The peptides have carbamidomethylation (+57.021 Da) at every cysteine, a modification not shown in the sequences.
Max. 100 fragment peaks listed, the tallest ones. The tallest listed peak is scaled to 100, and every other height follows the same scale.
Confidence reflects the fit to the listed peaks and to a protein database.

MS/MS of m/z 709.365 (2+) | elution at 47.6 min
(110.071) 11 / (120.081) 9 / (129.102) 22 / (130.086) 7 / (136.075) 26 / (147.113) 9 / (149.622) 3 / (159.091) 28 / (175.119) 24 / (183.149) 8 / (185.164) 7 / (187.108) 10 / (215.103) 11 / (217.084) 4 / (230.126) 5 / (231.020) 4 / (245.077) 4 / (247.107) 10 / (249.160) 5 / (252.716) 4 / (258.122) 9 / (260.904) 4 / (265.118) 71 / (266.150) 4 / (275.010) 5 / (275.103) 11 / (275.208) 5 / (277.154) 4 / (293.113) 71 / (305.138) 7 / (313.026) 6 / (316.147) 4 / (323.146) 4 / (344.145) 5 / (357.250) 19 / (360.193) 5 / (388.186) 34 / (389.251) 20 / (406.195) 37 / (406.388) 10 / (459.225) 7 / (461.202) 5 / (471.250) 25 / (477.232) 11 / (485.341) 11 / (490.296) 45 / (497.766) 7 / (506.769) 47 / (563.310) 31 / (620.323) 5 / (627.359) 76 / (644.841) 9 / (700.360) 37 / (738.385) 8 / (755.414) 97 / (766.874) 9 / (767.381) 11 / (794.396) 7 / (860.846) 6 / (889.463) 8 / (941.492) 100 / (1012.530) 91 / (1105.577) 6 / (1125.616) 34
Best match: EYLAWQHTTLR (99%)
Mods: none; Chemical formula: C65H96N18O18; Explained intensity: 79%; Bonds covered: 9 of 10; Protein match: Glutathione S-transferase theta-1 (GSTT1, P30711); Species: Homo sapiens; Measured neutral mass: 1416.715 Da; Stretches of unproven order: T9-L10
Annotated peaks: y1 (175.119), y3 (389.251), y4 (490.296), y5 (627.359), y6 (755.414), y7 (941.492), y7 2+ (471.250), y8 (1012.530), y8 2+ (506.769), y9 (1125.616), y9 2+ (563.310), y10 2+ (644.841), b2 (293.113), b3 (406.195), b4 (477.232), y6-NH3 (738.385), y8-H2O 2+ (497.766), b2-H2O (275.103), b3-H2O (388.186), b4-H2O (459.225), a2 (265.118), precursor-H2O 2+ (700.360), int AW-CO (230.126), int YL-CO (249.160), int AW (258.122), int YL (277.154), imm H (110.071), imm Y (136.075), imm W (159.091)

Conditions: Origin (species): Homo sapiens. Note that fragmentation was by HCD.